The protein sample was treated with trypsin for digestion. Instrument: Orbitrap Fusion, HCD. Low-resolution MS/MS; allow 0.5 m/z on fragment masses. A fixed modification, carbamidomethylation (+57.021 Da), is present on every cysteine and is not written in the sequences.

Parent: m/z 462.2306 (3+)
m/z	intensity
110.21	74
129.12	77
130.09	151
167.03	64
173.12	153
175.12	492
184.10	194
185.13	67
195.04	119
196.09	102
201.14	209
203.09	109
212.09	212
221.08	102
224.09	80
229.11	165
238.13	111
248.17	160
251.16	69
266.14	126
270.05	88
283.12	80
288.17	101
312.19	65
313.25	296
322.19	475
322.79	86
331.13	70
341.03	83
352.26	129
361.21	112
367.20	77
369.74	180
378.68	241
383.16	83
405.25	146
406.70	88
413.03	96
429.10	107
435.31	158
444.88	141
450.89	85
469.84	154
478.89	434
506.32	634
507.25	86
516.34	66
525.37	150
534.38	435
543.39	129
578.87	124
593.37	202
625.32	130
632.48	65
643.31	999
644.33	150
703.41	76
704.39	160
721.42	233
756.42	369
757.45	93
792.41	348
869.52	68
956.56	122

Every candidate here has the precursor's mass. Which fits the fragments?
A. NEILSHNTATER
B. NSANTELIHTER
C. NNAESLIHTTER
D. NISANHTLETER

Candidate C: NNAESLIHTTER.

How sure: 0.99
Interpreted peaks: [(110.21, "immonium H"), (175.12, "y1"), (201.14, "a2"), (203.09, "y3 2+"), (212.09, "b2-NH3"), (229.11, "b2"), (283.12, "b3-NH3"), (322.19, "y5 2+"), (378.68, "y6 2+"), (405.25, "y3"), (429.10, "b4"), (435.31, "y7 2+"), (478.89, "y8 2+"), (506.32, "y4"), (507.25, "y4 isotope"), (516.34, "b5"), (534.38, "y9-H2O 2+"), (543.39, "y9 2+"), (578.87, "y10 2+"), (625.32, "y5-H2O"), (643.31, "y5"), (644.33, "y5 isotope"), (756.42, "y6"), (757.45, "y6 isotope"), (869.52, "y7"), (956.56, "y8")]